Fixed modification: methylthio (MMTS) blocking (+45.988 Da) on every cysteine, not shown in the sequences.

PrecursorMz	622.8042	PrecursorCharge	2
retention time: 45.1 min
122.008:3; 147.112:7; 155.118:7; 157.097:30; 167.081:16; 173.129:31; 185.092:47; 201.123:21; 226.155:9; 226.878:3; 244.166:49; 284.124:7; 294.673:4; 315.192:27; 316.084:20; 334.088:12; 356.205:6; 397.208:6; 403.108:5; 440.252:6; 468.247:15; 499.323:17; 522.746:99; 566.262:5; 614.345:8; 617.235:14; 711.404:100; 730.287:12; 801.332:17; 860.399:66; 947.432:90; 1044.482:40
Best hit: LSPSCPDALAPK - very high
Chemical formula: C53H89N13O17S2
Theoretical neutral mass: 1243.5941 Da
Matched intensity: 85%
Bonds covered: 9 of 11
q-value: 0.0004
Measured neutral mass: 1243.594 Da
Residues the ladder does not order: A8-A10
Annotated peaks: 147.11 = y1, 157.10 = int(SP-CO), 167.08 = int(SP-H2O), 173.13 = a2, 185.09 = int(SP), 201.12 = b2, 226.16 = y2-H2O, 244.17 = y2, 284.12 = int(PDA), 334.09 = int(PSC), 356.21 = y7(2+), 397.21 = int(PDAL), 468.25 = int(PDALA), 499.32 = y5, 522.75 = y10(2+), 566.26 = y11(2+), 614.35 = y6, 711.40 = y7, 860.40 = y8, 947.43 = y9, 1044.48 = y10

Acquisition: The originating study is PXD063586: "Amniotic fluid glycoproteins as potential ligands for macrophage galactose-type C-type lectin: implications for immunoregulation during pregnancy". This sample is of Homo sapiens origin. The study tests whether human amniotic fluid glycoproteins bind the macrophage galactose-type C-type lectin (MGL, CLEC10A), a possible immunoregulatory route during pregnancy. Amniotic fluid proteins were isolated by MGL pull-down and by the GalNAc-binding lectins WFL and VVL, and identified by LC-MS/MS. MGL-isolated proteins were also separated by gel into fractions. Lectin (MGL, WFL, VVL) pull-down from amniotic fluid; TCEP reduction, MMTS alkylation, trypsin digestion; Evosep One with PepSep C18 column (44 or 88 min gradient); Orbitrap Exploris 480, positive mode, DDA top 40, HCD. Experimental condition: material: amniotic fluid. Digest: trypsin. Spectra from Orbitrap Exploris 480.